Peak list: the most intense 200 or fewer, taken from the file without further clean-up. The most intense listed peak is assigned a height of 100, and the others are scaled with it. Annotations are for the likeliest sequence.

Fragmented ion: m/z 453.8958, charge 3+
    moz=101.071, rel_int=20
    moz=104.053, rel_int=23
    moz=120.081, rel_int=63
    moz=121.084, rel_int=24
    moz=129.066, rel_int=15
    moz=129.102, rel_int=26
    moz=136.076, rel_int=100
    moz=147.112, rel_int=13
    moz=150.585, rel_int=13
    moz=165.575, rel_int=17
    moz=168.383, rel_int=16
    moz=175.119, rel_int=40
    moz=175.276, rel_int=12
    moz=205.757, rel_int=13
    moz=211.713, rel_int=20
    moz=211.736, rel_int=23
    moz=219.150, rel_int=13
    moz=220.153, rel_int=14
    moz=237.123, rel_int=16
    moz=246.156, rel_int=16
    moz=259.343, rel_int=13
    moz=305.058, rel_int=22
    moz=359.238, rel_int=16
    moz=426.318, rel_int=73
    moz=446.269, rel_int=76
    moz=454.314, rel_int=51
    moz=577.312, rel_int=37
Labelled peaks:
m/z 175.119: y1
m/z 246.156: y2
m/z 359.238: y3
m/z 446.269: y4
m/z 577.312: y5
m/z 129.066: b2
m/z 101.071: a2
m/z 104.053: imm M
m/z 136.076: imm Y
Peptide: GATYYGVAMSLAR
Conf.: 99%
Modified residues: none; Chemical formula: C60H94N16O18S; Theoretical neutral mass: 1358.6653 Da; Bond coverage: 6 of 12; Precursor neutral mass: 1358.666 Da; Order taken from the database: G1-A2, T3-A8

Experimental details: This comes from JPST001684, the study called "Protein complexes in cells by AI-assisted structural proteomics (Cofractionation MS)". The analysed material came from Bacillus subtilis subsp. subtilis str. 168. Recorded for this sample: strain: 168. The protein sample was treated with trypsin for digestion. Analysis was carried out on Q Exactive.